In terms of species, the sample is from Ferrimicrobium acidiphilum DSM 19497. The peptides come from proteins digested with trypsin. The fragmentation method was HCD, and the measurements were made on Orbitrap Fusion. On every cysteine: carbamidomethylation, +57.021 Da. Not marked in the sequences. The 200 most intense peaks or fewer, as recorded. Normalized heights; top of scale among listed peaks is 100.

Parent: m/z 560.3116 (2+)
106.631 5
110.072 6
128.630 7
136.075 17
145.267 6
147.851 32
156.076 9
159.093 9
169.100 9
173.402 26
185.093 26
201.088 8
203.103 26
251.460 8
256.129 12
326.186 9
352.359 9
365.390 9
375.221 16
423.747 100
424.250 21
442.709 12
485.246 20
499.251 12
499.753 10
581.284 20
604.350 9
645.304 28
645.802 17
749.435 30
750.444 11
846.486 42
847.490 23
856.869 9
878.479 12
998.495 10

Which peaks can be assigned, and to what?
[(156.08, "y1 +H"), (326.19, "y3 +LG"), (749.44, "y7"), (375.22, "y7++"), (846.49, "y8 +P"), (423.75, "y8++"), (203.10, "b2 +TT"), (185.09, "b2-H2O"), (256.13, "b3-H2O"), (169.10, "int(AP)"), (110.07, "imm(H)"), (424.25, "y8++ isotope"), (750.44, "y7 isotope"), (847.49, "y8 isotope")]

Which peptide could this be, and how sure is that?
TTAPPNLVLGH
Confidence: almost certain, 99%

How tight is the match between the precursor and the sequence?
By calculation the m/z is 560.3115, which means an error of +0.2 ppm.

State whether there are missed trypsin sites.
No, none.

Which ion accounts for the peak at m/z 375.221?
The ion y7++ accounts for m/z 375.221: the last 7 residues (PNLVLGH), charge 2+.

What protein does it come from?
Glutathione-independent formaldehyde dehydrogenase (fdhA, A0A0D8FW21), residues 67 to 77.